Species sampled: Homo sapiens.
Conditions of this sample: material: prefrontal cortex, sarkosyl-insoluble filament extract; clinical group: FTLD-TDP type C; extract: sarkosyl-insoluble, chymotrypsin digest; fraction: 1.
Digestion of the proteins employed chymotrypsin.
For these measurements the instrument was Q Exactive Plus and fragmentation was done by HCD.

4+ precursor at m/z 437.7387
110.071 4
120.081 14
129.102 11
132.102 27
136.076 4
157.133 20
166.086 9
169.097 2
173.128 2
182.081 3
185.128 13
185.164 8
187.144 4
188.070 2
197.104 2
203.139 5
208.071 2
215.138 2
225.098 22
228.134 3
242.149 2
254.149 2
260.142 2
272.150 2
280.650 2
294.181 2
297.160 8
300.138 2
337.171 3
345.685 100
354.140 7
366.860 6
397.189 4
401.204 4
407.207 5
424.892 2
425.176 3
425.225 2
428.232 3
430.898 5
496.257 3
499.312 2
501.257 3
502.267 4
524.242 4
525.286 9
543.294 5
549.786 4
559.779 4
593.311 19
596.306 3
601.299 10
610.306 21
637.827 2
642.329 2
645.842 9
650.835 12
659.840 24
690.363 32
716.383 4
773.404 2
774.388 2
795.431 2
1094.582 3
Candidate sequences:
  SHEAVKTHIDTVINAL - 0.99
Mods: none
Precursor mass error: -0.4 ppm
Explained intensity: 34%
Backbone bonds with an ion: 11 of 15
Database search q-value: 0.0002
Protein: AP-2 complex subunit alpha-1 (AP2A1, O95782)
Taxon: Homo sapiens
Neutral mass: 1746.926 Da
Stretches of unproven order: S1-H2, K6-I9
Fragment annotation:
ion	m/z
y1	132.102
y2	203.139
b2	225.098
b3	354.140
b4	425.176
b5	524.242
b9++	502.267
b10++	559.779
b11++	610.306
b11+++	407.207
b12++	659.840
b13++	716.383
b14++	773.404
y2-H2O	185.128
b11-H2O++	601.299
b12-H2O++	650.835
a2	197.104
immonium H	110.071